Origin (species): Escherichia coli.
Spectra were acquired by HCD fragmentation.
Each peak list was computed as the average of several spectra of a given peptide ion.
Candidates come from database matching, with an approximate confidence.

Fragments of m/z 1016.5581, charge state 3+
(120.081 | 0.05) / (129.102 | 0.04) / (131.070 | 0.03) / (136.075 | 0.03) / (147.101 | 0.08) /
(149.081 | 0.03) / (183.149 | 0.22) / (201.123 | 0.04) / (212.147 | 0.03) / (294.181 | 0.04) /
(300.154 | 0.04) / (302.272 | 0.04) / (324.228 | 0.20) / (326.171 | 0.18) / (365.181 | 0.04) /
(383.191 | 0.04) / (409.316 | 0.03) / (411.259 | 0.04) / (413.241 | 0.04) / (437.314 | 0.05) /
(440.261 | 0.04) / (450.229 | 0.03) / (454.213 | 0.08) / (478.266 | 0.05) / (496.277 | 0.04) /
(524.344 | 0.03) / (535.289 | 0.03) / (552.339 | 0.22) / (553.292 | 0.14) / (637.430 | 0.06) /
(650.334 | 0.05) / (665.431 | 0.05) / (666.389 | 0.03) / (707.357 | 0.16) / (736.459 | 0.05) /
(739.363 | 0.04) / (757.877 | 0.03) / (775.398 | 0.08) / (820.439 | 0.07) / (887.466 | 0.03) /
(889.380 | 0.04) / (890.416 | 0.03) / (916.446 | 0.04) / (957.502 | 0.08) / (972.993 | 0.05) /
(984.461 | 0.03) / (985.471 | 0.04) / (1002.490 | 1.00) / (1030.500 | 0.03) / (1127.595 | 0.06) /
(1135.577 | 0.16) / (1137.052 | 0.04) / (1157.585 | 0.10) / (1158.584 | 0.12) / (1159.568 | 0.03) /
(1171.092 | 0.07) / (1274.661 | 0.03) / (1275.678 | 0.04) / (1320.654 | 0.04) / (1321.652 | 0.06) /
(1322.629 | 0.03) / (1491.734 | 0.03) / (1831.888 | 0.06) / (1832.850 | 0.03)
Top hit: LPILDIAPLDIGGADQEIRLNIGPVC(+57.02)FK
Certainty: 90%
Share of listed intensity explained: 38% | Backbone bonds with an ion: 10 of 27
Matched peaks:
294.18 → y2
454.21 → y3
650.33 → y5
707.36 → y6
820.44 → y7
324.23 → b3
437.31 → b4
552.34 → b5
665.43 → b6
736.46 → b7
129.10 → y1-H2O
183.15 → a2
409.32 → a4
524.34 → a5
637.43 → a6
300.15 → int. DIA
326.17 → int. PLD
413.24 → int. LDIA
496.28 → int. PLDIG
553.29 → int. PLDIGG
120.08 → imm(F)